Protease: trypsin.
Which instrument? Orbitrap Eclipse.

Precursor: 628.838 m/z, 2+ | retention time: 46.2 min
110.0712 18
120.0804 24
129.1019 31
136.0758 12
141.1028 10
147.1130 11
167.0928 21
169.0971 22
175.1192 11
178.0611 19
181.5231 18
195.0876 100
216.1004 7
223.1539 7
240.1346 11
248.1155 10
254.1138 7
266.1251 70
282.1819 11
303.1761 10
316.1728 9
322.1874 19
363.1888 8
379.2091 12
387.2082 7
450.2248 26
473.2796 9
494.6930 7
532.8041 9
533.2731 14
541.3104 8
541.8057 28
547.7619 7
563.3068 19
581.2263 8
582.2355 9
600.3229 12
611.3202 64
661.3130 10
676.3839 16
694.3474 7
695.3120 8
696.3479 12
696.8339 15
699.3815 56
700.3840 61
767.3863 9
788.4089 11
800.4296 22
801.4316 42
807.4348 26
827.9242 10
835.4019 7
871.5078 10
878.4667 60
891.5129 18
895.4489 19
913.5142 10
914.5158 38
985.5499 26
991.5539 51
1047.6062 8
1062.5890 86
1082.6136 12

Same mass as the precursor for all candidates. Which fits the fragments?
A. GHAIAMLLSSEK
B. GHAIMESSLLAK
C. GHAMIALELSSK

A fits best.

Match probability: 0.99
Annotation:
  147.1130 y1
  363.1888 y3
  450.2248 y4
  563.3068 y5
  676.3839 y6
  807.4348 y7
  878.4667 y8
  991.5539 y9
  1062.5890 y10
  600.3229 y11^2
  195.0876 b2
  266.1251 b3
  379.2091 b4
  129.1019 y1-H2O
  248.1155 b3-H2O
  167.0928 a2
  322.1874 int. HAI
  387.2082 int. AIAM
  110.0712 H immonium